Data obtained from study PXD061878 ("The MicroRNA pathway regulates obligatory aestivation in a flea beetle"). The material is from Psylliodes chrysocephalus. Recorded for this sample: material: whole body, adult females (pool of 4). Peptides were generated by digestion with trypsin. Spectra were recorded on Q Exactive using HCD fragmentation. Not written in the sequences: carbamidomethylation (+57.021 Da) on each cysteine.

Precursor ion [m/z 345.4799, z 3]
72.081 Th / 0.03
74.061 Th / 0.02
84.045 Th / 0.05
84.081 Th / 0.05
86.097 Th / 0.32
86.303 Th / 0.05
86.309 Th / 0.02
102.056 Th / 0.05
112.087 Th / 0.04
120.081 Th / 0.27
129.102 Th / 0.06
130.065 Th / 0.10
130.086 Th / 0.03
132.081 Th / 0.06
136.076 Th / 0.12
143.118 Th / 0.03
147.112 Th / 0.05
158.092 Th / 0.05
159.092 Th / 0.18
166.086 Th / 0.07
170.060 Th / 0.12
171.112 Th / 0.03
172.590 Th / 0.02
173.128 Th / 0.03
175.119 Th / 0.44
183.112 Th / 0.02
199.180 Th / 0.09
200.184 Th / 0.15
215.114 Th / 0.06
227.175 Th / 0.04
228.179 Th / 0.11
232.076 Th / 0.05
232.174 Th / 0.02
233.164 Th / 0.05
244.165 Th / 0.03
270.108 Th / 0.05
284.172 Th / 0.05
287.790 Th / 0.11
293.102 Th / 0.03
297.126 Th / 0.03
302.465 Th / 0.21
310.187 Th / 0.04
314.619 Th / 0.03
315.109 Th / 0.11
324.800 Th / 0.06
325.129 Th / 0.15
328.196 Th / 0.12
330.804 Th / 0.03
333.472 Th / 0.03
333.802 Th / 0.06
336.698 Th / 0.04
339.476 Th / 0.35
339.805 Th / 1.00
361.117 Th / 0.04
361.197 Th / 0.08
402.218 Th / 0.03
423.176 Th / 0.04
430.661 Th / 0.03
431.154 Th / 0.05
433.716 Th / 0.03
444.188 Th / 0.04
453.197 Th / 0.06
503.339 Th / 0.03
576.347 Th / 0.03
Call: no confident match